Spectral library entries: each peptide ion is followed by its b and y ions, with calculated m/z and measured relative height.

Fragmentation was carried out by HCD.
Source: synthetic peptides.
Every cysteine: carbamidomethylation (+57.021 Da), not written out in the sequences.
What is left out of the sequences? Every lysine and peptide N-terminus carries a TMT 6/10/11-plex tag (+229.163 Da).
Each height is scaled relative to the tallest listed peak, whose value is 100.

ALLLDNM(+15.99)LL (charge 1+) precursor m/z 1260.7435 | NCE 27
301.207 [13] b1
414.291 [28] b2
506.264 [1] y4
527.375 [55] b3
640.460 [54] b4
734.375 [3] y6
755.486 [100] b5
847.459 [3] y7
869.529 [31] b6
960.543 [4] y8
1016.565 [29] b7
1129.649 [35] b8

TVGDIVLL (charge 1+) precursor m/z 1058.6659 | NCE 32
331.218 [12] b1
430.286 [14] b2
487.308 [5] b3
602.335 [100] b4
715.419 [61] b5
814.487 [78] b6
927.571 [41] b7

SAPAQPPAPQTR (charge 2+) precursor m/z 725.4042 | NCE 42
175.119 [28] y1
276.167 [7] y2
317.202 [100] b1
335.188 [1] y6++
383.714 [6] y7++
388.239 [90] b2
404.225 [1] y3
483.262 [1] y9++
485.292 [5] b3
501.278 [23] y4
556.329 [35] b4
572.315 [4] y5
669.368 [15] y6
684.388 [63] b5
766.421 [64] y7
781.441 [3] b6
894.479 [5] y8
949.530 [5] b8
965.516 [6] y9
1062.569 [40] y10
1133.606 [11] y11
1275.689 [3] b11

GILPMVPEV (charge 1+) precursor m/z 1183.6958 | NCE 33
287.192 [9] b1
344.182 [24] y3
400.276 [55] b2
443.250 [3] y4
513.360 [100] b3
610.413 [9] b4
671.343 [4] y6
741.453 [81] b5
784.427 [1] y7
840.521 [61] b6
1066.617 [3] b8

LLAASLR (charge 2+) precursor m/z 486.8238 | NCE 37
175.119 [100] y1
288.203 [10] y2
343.254 [36] b1
375.235 [5] y3
446.272 [7] y4
456.338 [28] b2
517.309 [20] y5
527.375 [45] b3
598.413 [54] b4
630.393 [43] y6
685.445 [79] b5

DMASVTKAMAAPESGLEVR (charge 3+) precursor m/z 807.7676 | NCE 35
175.119 [93] y1
274.187 [90] y2
345.197 [83] b1
403.230 [3] y3
476.238 [23] b2
547.275 [20] b3
573.336 [7] y5
596.344 [47] b7++
631.863 [67] b8++
634.307 [30] b4
660.367 [33] y6
697.383 [57] b9++
732.901 [67] b10++
768.420 [100] b11++
789.410 [10] y7
794.440 [7] y13++
834.423 [10] b6
844.964 [17] y14++
881.468 [23] b13++
886.463 [67] y8
894.498 [7] y15++
924.984 [7] b14++
938.014 [13] y16++
953.494 [23] b15++
957.500 [27] y9
973.533 [7] y17++
1010.036 [10] b16++
1028.537 [30] y10
1039.053 [20] y18++
1074.558 [23] b17++
1124.092 [13] b18++
1159.578 [23] y11
1230.615 [27] y12